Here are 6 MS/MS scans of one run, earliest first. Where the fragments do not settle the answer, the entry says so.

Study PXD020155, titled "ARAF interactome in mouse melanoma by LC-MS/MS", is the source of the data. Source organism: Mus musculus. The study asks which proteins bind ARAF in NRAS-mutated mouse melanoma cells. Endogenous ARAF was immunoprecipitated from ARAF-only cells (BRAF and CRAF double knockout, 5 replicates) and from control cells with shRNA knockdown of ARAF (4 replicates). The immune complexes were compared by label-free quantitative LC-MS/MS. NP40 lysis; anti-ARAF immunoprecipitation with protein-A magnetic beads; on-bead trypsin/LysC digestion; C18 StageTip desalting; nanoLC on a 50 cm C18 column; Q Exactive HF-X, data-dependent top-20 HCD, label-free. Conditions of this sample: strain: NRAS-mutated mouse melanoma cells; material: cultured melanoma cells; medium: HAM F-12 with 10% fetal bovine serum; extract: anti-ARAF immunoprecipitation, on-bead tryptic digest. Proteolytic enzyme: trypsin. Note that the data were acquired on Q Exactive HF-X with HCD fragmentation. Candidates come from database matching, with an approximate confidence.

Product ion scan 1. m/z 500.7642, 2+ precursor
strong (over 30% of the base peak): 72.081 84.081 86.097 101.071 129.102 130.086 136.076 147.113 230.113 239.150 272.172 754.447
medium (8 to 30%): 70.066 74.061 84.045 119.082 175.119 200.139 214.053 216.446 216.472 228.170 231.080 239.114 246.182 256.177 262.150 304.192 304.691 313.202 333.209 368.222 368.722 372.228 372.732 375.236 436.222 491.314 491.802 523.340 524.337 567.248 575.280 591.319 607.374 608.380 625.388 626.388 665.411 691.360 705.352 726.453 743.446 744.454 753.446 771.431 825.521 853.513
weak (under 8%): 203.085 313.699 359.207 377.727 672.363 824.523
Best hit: no reliable match

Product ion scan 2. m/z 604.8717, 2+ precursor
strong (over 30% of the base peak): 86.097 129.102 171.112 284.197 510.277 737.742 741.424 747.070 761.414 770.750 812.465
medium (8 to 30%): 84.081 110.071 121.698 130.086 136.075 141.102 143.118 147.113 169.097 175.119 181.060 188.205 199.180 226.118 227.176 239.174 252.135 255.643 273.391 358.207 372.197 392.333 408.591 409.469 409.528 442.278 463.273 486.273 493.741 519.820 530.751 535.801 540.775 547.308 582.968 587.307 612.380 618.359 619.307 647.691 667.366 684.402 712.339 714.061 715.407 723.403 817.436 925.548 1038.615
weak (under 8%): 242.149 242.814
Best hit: LGINLLGGPLGGK, long shot; alternatively LGILNLGGPLGGK, long shot
Annotated peaks, assuming the first: y1 at 147.113 | y10 at 925.548 | y10²⁺ at 463.273 | y11²⁺ at 519.820 | b2 at 171.112 | b3 at 284.197 | y1-H2O at 129.102 | y1-NH3 at 130.086 | a2 at 143.118 | imm(K-NH3) at 84.081 | imm(L/I) at 86.097

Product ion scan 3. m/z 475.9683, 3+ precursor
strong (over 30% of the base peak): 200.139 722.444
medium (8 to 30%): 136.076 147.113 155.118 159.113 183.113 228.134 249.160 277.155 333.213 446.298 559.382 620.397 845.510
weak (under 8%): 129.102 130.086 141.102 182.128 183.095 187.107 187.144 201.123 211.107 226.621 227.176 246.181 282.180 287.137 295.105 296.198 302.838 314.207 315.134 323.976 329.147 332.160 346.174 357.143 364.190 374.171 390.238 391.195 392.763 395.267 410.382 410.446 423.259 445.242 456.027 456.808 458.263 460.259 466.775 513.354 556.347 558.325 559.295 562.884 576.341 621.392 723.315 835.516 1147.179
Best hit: SVDVLGGLLLRRK, likely
Annotated peaks: y1 at 147.113 | y8²⁺ at 456.808 | y9²⁺ at 513.354 | y10²⁺ at 562.884 | y11²⁺ at 620.397 | b2 at 187.107 | y1-H2O at 129.102 | y1-NH3 at 130.086 | a2 at 159.113
Likely also present: NLYIISVK [z=2] - b2 at 228.134 | y2 at 246.181 | y3 at 333.213 | b3 at 391.195 | y4 at 446.298 | y5 at 559.382 | y6 at 722.444

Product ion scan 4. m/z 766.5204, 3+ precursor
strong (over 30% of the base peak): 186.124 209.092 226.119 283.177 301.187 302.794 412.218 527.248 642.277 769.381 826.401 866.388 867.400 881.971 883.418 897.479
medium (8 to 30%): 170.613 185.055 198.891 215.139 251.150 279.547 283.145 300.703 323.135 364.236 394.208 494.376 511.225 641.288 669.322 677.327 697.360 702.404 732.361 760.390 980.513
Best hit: not identified

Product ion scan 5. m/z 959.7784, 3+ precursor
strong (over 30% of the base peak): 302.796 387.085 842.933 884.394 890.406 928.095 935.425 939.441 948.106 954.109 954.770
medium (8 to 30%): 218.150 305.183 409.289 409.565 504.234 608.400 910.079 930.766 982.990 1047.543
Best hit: unassigned

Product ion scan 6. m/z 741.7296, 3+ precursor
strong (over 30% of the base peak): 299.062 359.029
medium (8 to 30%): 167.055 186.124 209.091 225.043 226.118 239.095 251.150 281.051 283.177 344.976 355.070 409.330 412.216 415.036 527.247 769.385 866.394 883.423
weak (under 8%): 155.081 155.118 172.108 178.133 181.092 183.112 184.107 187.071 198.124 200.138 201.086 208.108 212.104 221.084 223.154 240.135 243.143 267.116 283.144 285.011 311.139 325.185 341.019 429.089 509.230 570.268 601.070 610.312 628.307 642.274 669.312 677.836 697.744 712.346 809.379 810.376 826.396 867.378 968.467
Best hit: not identified